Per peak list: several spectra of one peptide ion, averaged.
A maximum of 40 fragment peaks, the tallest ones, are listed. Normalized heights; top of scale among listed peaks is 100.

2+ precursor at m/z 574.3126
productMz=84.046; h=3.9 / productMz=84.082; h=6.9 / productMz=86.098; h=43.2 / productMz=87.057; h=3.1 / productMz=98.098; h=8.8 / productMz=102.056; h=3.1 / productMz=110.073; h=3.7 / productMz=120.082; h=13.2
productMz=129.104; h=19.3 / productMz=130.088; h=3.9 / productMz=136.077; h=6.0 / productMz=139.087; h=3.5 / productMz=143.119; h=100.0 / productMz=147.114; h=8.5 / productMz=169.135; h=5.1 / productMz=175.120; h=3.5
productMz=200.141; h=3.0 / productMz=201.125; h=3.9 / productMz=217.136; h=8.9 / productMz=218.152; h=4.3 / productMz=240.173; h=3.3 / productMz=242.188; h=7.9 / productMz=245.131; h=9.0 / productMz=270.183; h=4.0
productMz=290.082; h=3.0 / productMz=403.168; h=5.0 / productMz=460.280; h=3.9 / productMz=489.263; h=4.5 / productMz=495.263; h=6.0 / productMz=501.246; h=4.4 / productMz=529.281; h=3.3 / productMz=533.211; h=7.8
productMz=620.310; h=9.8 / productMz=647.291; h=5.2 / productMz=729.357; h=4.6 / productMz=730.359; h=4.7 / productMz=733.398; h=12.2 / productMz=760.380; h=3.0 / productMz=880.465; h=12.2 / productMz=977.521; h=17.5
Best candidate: [+57.0215]-LPFIC[+57.0215]ELAK
Estimated confidence: 99%
Calculated mass: 1146.6107 Da; Cleavages seen: 7 of 8; Species: Escherichia coli
Fragment annotation:
84.046,immonium E-H2O
84.082,immonium K-NH3
86.098,immonium L/I
102.056,immonium E
120.082,immonium F
129.104,y1-H2O+
130.088,y1-NH3+
143.119,a1+
147.114,y1+
200.141,y2-H2O+
201.125,y2-NH3+
217.136,PF-CO internal
218.152,y2+
240.173,a2+
245.131,PF internal
290.082,C[+57.0215]E internal
403.168,IC[+57.0215]E internal
460.280,y4+
489.263,y8++
620.310,y5+
647.291,PFIC[+57.0215]E internal
733.398,y6+
760.380,PFIC[+57.0215]EL internal
880.465,y7+
977.521,y8+

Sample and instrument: The sample derives from Escherichia coli. Precursor fragmentation: HCD.